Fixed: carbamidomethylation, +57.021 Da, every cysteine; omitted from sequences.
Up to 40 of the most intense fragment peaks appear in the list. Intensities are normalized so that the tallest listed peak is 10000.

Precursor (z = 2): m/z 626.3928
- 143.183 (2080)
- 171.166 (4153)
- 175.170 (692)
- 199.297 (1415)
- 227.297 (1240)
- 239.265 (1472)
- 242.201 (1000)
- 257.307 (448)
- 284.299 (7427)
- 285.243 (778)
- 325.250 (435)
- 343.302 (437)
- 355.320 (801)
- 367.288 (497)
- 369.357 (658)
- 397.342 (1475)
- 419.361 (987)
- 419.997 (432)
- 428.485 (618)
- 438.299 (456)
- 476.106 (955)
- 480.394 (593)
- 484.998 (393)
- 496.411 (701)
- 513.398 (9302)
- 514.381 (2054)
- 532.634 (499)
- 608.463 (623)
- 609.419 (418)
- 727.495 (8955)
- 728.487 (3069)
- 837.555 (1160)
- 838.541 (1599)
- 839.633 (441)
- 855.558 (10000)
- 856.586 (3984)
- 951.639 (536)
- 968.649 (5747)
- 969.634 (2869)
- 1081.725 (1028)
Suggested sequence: AVILQTLPQLR
P(correct): 0.60
Neutral mass: 1250.771 Da
Fragment annotation: no ion series assigned

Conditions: Conditions of this sample: run type: standard. Precursors were fragmented using HCD. Material: synthetic peptides.